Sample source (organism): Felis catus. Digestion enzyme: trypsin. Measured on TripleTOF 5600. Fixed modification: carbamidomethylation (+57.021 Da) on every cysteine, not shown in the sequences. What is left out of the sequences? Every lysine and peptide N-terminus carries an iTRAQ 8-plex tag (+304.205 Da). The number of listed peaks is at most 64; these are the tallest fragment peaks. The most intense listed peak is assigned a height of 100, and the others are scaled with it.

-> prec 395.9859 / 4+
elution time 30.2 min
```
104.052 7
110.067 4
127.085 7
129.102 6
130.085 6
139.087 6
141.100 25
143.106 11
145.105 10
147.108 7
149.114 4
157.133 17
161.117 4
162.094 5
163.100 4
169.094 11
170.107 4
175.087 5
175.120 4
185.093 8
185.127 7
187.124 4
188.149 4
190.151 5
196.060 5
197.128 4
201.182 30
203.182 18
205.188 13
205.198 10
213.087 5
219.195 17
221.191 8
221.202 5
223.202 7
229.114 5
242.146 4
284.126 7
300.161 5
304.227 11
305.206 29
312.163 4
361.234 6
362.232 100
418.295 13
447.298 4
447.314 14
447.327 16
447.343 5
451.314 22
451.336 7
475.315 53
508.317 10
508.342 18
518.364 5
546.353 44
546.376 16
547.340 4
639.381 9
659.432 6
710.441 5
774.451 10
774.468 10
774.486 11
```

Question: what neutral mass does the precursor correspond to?
It is 1579.914 Da, since (m/z − 1.00728) × 4 gives that value.

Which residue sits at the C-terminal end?
K = lysine.

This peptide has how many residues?
The peptide has 10 residues.

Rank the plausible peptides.
GIALDPAMGK - 99%

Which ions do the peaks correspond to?
104.052 -> immonium M, 362.232 -> b1+, 447.327 -> a2+, 451.314 -> y1+, 475.315 -> b2+, 508.342 -> y2+, 518.364 -> a3+, 546.353 -> b3+, 639.381 -> y3+, 659.432 -> b4+, 774.468 -> b5+